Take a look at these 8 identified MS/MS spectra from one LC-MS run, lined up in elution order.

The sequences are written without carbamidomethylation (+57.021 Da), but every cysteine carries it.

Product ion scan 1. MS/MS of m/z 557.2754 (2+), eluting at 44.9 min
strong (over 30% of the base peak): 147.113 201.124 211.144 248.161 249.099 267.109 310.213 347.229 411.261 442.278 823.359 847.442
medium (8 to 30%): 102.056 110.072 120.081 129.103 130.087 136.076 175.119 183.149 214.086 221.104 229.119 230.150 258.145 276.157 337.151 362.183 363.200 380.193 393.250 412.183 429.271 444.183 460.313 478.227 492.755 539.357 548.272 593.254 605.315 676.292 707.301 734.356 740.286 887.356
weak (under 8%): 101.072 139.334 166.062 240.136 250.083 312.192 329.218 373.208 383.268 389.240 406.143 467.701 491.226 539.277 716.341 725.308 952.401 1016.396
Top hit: EHLESELEK (99%)
Mass error: +1.1 ppm
Bond coverage: 7 of 8
Annotation:
a_1: 102.06
immonium H: 110.07
y_1-H2O: 129.10
y_1-NH3: 130.09
y_1: 147.11
b_2-H2O: 249.10
y_2-H2O: 258.15
b_2: 267.11
y_2: 276.16
b_3-H2O: 362.18
b_3: 380.19
y_3: 389.24
b_4-H2O: 491.23
y_8++: 492.76
precursor-H2O++: 548.27
y_5: 605.32
b_6-H2O: 707.30
y_6-H2O: 716.34
b_6: 725.31
y_6: 734.36
y_7: 847.44
Probable second peptide in the scan: VEFM(ox)DDTSR [z=2] - y_1 175.12, b_2 229.12, y_3 363.20, y_4 478.23, y_5 593.25, y_6 740.29, y_7 887.36, y_8 1016.40

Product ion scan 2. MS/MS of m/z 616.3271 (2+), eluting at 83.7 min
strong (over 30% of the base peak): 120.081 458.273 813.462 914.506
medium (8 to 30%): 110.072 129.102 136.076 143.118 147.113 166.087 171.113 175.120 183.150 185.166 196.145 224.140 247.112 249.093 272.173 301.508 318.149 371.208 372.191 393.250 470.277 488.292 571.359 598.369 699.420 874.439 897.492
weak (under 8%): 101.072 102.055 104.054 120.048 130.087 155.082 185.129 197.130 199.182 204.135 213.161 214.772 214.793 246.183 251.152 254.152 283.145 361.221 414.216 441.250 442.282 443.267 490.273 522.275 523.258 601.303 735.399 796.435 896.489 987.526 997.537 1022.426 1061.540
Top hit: GLM(ox)TNQLPSVR (99%)
Mass error: +0.5 ppm
Bond coverage: 8 of 10
Annotation:
immonium Q: 101.07
immonium M: 104.05
a_2: 143.12
b_2: 171.11
y_1: 175.12
internal M(ox)T: 249.09
b_3-CH4SO: 254.15
b_3: 318.15
y_3: 361.22
y_4-NH3: 441.25
y_4: 458.27
y_9-H2O++: 522.28
y_5: 571.36
y_6: 699.42
y_7-NH3: 796.44
y_7: 813.46
y_8-H2O: 896.49
y_8-NH3: 897.49
y_8: 914.51
y_9: 1061.54

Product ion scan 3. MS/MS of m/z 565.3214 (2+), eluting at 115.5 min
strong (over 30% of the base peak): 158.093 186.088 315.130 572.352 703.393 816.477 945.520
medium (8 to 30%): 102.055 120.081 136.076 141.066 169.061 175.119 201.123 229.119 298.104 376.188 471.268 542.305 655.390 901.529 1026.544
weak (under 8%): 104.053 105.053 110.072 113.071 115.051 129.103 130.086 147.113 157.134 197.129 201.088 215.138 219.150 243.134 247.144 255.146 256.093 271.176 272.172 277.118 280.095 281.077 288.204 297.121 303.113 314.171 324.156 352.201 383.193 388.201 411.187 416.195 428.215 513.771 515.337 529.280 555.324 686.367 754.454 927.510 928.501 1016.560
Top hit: VEFVLAGAAPR (99%)
Mass error: -0.8 ppm
Bond coverage: 7 of 10
Annotation:
immonium E: 102.06
immonium F: 120.08
y_1-NH3: 158.09
y_1: 175.12
a_2: 201.12
b_2: 229.12
y_2-NH3: 255.15
y_2: 272.17
b_3: 376.19
y_5: 471.27
y_6: 542.31
y_7: 655.39
y_8: 754.45
y_9: 901.53
Probable second peptide in the scan: NAEIMGNILR [z=2] - b_2 186.09, y_2 288.20, b_3 315.13, b_4 428.22, y_5 572.35, y_6 703.39, y_7 816.48, y_8 945.52, y_9 1016.56

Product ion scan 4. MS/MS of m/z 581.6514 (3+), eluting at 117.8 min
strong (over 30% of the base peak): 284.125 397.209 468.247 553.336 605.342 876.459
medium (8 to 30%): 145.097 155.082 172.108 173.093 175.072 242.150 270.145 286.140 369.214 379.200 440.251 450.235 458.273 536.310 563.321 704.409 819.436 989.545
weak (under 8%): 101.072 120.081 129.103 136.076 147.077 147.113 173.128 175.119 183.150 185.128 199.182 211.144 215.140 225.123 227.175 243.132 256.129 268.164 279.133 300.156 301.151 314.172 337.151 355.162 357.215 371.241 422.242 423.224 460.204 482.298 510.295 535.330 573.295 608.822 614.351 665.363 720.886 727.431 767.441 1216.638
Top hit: TALQIASYQGHLDVVK (90%)
Mass error: -2.2 ppm
Bond coverage: 7 of 15
Annotation:
immonium Q: 101.07
y_1-H2O: 129.10
immonium Y: 136.08
a_2: 145.10
y_1: 147.11
b_2-H2O: 155.08
b_2: 173.09
y_3++: 173.13
b_3-H2O: 268.16
b_4-NH3: 397.21
b_5-NH3: 510.30
y_10++: 573.30
y_11++: 608.82
y_12++: 665.36
y_13-NH3++: 720.89
y_7: 767.44
y_11: 1216.64

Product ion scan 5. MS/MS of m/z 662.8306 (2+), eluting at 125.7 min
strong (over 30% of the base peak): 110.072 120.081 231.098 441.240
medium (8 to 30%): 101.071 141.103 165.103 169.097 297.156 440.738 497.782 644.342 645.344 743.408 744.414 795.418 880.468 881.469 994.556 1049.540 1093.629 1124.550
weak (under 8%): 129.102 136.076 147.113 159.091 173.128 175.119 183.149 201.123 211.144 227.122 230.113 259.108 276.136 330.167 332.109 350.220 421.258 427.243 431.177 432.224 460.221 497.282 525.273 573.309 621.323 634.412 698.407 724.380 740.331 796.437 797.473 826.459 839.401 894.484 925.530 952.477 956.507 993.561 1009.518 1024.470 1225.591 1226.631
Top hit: VTDDVACLLYR (90%)
Mass error: -2.0 ppm
Bond coverage: 7 of 10
Annotation:
immonium Y: 136.08
a_2: 173.13
y_1: 175.12
b_2: 201.12
b_4: 431.18
y_5: 724.38
y_6: 795.42
y_7: 894.48
y_8: 1009.52
y_9: 1124.55
y_10: 1225.59

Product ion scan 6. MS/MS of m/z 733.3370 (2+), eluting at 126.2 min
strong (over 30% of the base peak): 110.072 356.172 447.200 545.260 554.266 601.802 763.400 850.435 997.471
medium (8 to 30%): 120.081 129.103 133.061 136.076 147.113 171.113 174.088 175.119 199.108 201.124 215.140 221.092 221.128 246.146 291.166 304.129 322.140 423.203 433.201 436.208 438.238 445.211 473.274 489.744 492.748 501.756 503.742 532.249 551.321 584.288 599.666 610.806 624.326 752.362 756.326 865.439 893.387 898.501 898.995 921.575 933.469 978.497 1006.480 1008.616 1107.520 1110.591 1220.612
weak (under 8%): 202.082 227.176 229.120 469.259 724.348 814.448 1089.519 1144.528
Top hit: YGTFM(ox)SPDLFGSK (99%)
Mass error: -0.0 ppm
Bond coverage: 9 of 12
Annotation:
immonium F: 120.08
y_1-H2O: 129.10
immonium Y: 136.08
y_1: 147.11
b_2: 221.09
y_3: 291.17
b_3-H2O: 304.13
b_3: 322.14
y_4: 438.24
y_5: 551.32
y_7: 763.40
y_8: 850.44
y_9-CH4SO: 933.47
y_9: 997.47
y_10: 1144.53

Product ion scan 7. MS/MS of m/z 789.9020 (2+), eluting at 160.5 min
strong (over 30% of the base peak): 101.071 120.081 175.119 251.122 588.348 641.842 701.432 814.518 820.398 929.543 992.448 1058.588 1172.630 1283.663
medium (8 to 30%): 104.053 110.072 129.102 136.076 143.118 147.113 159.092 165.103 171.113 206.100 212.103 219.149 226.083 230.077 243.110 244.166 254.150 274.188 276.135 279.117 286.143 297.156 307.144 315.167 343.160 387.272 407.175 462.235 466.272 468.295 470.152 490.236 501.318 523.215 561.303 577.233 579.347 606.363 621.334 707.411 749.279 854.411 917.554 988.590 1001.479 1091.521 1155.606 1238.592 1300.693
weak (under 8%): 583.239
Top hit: MFQNEDLLSNIVR (99%)
Mass error: +1.4 ppm
Bond coverage: 11 of 12
Annotation:
immonium Q: 101.07
immonium M: 104.05
immonium F: 120.08
y_1: 175.12
internal QN: 243.11
a_2: 251.12
y_2: 274.19
internal FQ: 276.14
b_2: 279.12
internal LSN-H2O: 297.16
internal LSN: 315.17
y_3: 387.27
b_3: 407.18
y_4: 501.32
y_5: 588.35
y_11-H2O++: 641.84
y_6: 701.43
y_7: 814.52
y_8: 929.54
y_9: 1058.59
y_10-NH3: 1155.61
y_10: 1172.63
y_11-NH3: 1283.66
y_11: 1300.69

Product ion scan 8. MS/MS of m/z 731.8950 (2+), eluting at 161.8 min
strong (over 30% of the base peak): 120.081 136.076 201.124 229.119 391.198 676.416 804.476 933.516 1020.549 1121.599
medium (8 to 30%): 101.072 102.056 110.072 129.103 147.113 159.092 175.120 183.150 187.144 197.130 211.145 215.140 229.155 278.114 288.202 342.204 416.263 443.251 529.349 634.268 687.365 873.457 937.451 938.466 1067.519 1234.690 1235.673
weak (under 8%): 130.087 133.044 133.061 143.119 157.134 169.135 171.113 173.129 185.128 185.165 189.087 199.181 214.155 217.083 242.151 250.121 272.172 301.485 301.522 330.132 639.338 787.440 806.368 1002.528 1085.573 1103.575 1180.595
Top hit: DLLTSEQFIQLR (90%)
Mass error: -5.0 ppm
Bond coverage: 10 of 11
Annotation:
immonium Q: 101.07
immonium E: 102.06
immonium F: 120.08
y_1: 175.12
internal LT-CO: 187.14
internal TS: 189.09
internal LT-H2O: 197.13
a_2: 201.12
internal IQ-CO: 214.16
internal LT: 215.14
internal SE: 217.08
b_2: 229.12
internal IQ: 242.15
y_2: 288.20
b_3: 342.20
y_3: 416.26
b_4: 443.25
y_4: 529.35
y_5: 676.42
y_6: 804.48
y_7: 933.52
y_8: 1020.55
y_9: 1121.60
y_10: 1234.69

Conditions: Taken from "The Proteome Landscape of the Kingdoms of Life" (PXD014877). Sample details: organism: Gallus gallus; fraction: high-pH fraction 7. The peptides result from digestion with trypsin. The instrument was Q Exactive, and the fragmentation method was HCD.